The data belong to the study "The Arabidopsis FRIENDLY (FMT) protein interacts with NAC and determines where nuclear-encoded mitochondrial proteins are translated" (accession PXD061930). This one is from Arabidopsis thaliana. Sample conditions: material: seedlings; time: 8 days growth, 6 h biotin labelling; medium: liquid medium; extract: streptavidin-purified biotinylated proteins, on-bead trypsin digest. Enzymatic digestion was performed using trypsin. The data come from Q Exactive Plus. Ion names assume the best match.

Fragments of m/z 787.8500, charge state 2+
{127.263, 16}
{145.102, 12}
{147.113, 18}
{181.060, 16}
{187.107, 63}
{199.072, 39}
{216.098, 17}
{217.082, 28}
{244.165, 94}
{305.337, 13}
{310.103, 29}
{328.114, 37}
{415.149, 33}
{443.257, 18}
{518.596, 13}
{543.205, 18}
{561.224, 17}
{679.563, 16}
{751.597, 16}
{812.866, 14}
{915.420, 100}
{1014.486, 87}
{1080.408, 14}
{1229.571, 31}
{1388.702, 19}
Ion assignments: y1+ 147.113 | y2+ 244.165 | y4+ 443.257 | y8+ 915.420 | y9+ 1014.486 | y11+ 1229.571 | b2+ 217.082 | b5+ 561.224 | b2-H2O+ 199.072 | b3-H2O+ 328.114 | b4-H2O+ 415.149 | b5-H2O+ 543.205 | internal-SQ 216.098
Suggested sequence: ESESQVENNDAQPK
Posterior probability: 0.99
Other contenders: none in contention
Calculated monoisotopic mass: 1573.6856 Da | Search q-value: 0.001 | Measured neutral mass: 1573.685 Da